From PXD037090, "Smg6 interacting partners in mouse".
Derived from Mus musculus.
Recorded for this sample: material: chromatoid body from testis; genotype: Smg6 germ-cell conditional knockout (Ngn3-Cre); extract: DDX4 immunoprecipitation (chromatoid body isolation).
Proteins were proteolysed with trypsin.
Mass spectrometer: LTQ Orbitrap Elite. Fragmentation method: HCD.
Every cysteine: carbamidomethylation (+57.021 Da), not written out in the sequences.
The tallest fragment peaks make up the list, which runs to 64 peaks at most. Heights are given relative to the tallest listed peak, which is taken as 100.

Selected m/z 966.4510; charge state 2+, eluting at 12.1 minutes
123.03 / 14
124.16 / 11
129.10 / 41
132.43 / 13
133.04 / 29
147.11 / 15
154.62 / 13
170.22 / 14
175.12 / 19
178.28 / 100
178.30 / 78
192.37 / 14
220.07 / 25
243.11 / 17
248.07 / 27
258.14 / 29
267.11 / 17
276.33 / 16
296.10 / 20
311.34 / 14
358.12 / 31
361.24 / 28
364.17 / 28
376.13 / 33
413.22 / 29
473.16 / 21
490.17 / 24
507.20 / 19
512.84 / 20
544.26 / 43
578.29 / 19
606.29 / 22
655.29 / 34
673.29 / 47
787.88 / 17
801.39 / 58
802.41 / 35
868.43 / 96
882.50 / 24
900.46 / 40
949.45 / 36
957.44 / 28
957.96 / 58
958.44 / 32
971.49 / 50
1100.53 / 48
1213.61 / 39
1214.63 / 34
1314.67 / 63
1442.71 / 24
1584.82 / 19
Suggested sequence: CSQNQTLEAVKEMHEK
How sure: very strong
Next best: none found
Modifications: only the fixed ones
Chemical formula: C78H130N24O29S2
Theoretical neutral mass: 1930.8877 Da
Mass error: -0.1 ppm
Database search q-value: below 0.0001
Precursor neutral mass: 1930.887 Da
Stretches of unproven order: C1-S2, H14-E15
What each peak is: 1314.67 = y(11), 801.39 = y(6), 971.49 = y(8), 1100.53 = y(9), 673.29 = y(5), 544.26 = y(4), 129.10 = y(1)-H2O, 900.46 = y(7), 1213.61 = y(10), 655.29 = y(5)-H2O, 376.13 = b(3), 358.12 = b(3)-H2O, 258.14 = y(2)-H2O, 413.22 = y(3), 133.04 = a(1), 957.44 = parent-H2O²⁺, 248.07 = b(2), 220.07 = a(2), 1442.71 = y(12), 490.17 = b(4), 267.11 = internal-HE, 243.11 = internal-QN, 147.11 = y(1)